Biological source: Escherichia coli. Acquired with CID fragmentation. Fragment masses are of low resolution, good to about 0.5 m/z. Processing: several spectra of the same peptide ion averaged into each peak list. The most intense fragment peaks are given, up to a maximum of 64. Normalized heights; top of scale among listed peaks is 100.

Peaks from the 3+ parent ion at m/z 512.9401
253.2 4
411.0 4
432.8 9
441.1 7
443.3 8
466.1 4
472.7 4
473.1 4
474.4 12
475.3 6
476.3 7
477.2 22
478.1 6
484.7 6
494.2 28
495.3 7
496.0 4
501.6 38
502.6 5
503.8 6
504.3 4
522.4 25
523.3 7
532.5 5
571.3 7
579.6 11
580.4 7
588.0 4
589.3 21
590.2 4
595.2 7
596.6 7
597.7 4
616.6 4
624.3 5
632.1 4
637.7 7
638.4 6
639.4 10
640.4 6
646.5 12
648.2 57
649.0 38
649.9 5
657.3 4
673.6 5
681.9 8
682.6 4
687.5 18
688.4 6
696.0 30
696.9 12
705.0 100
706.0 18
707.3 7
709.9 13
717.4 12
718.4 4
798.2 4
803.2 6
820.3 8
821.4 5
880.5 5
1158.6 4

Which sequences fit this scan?
KLHDYYKDEVVK (confidence 0.99)

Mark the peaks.
474.4 [y4], 589.3 [y5], 717.4 [y6], 880.5 [y7], 522.4 [y8(2+)], 1158.6 [y9], 579.6 [y9(2+)], 648.2 [y10(2+)], 432.8 [y10(3+)], 705.0 [y11(2+)], 494.2 [b4], 657.3 [b5], 820.3 [b6], 646.5 [b10(2+)], 476.3 [b4-H2O], 477.2 [b4-NH3], 639.4 [b5-H2O or y10-H2O(2+)], 696.0 [b11(2+) or y11-H2O(2+)], 478.1 [b4-NH3 iso1], 495.3 [b4 iso1], 590.2 [y5 iso1], 718.4 [y6 iso1], 821.4 [b6 iso1]

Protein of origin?
Large ribosomal subunit protein uL5 (rplE, P62399), residues 3 to 14.

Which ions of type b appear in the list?
b4, b5, b6 and b10.

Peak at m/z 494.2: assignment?
The signal at m/z 494.2 corresponds to b4, namely the first 4 residues (KLHD), charge 1+.